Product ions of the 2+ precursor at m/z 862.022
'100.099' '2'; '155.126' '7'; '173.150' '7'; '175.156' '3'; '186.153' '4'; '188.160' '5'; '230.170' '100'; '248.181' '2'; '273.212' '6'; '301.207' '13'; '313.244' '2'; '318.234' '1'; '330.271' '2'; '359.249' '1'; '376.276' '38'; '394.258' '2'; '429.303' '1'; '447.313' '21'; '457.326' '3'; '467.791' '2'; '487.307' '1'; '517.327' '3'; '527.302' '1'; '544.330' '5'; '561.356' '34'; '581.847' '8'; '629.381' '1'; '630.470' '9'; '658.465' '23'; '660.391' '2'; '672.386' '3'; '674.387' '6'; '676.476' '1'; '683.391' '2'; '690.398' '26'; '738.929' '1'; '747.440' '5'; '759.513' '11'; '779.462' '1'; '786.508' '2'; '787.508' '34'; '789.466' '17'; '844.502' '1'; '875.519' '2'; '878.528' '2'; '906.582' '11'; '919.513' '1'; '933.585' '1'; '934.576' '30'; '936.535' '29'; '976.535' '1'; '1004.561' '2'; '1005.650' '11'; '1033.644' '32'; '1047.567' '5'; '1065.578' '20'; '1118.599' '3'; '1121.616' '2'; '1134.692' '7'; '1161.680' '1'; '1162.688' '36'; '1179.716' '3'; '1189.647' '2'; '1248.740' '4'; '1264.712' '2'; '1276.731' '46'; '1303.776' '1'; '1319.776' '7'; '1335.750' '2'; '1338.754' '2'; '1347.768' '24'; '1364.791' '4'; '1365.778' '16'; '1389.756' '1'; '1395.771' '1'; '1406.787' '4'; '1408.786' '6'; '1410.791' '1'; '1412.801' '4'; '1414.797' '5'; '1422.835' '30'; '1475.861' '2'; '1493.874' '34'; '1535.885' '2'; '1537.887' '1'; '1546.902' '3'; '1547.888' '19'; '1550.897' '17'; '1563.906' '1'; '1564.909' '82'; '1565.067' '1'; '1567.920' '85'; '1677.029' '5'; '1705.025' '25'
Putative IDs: {"[TMT6plex]-AK[TMT6plex]EFVENAK[TMT6plex]": "secure"}
Molecular formula: C70[13C]12H134N15[15N]3O21 | Calculated monoisotopic mass: 1722.0285 Da | Intensity explained: 62% | Bond coverage: 8 of 8 | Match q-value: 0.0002 | Species: Staphylococcus aureus | Stretches of unproven order: none
Ion assignments:
230.170 → tag ion
1276.731 → b7
376.276 → y1
1162.688 → b6
561.356 → y3
787.508 → b3
1033.644 → b5
934.576 → b4
1422.835 → y8
936.535 → y6
690.398 → y4
1347.768 → b8
658.465 → b2
447.313 → y2
1065.578 → y7
789.466 → y5
301.207 → b1
906.582 → a4
1005.650 → a5
759.513 → a3
630.470 → a2
581.847 → b6²⁺
1134.692 → a6
1319.776 → a8
674.387 → b8²⁺
273.212 → a1
1047.567 → y7-H2O
544.330 → y3-NH3
1248.740 → a7
672.386 → y4-H2O
517.327 → b5²⁺
467.791 → b4²⁺
429.303 → y2-H2O
487.307 → internal-K[TMT6plex]E
359.249 → y1-NH3
919.513 → y6-NH3

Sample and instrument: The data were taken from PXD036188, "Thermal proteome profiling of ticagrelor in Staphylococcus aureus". Organism: Staphylococcus aureus. Cells or lysate treated with ticagrelor doses, heated across a temperature range; soluble protein collected, processed by modified SP3, trypsin-digested, TMT-labelled, analysed by shotgun LC-MS/MS on a Q Exactive Orbitrap. Sample conditions: tmt mix: ticagrelor doses and temperatures (2D thermal proteome profiling). Proteolysis was carried out with trypsin. Data were collected on Q Exactive.